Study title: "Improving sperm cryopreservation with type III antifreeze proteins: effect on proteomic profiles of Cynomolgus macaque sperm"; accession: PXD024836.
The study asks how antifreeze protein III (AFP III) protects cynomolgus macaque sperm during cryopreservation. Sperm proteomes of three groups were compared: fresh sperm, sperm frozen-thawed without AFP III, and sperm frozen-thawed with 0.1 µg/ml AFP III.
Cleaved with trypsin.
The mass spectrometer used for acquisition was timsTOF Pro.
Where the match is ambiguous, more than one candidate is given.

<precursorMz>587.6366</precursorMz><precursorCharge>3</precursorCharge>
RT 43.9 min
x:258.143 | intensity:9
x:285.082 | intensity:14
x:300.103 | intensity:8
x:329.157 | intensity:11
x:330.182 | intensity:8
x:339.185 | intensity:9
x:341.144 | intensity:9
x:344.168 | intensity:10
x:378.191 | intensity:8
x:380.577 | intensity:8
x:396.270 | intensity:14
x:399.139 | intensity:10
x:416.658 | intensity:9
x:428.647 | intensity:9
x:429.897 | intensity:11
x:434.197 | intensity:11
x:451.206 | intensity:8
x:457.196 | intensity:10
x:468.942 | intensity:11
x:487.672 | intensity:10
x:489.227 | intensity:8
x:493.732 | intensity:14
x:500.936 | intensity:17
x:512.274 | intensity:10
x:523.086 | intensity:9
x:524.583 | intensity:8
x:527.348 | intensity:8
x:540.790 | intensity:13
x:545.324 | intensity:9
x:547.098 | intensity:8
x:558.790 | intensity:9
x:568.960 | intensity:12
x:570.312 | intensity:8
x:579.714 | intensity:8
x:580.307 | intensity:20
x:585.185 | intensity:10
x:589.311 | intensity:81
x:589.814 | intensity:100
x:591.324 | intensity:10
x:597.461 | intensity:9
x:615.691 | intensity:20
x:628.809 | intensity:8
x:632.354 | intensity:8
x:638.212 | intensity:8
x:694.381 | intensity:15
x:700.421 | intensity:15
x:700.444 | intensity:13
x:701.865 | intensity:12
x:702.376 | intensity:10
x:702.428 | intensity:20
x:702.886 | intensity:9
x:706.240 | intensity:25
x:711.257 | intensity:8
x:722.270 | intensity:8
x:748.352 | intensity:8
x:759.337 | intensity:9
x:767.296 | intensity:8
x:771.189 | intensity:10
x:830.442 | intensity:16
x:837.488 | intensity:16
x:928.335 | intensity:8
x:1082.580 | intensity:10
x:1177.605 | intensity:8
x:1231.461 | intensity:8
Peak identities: 700.44 y6; 837.49 y7; 512.27 y9++; 540.79 y10++; 1177.61 y11; 589.31 y11++; 434.20 b8++; 570.31 y5-NH3; 580.31 y11-H2O++; 589.81 y11++ M+1
Matches: {"GWDPKPGEGHLDALLR": 0.80}
Precursor neutral mass: 1759.888 Da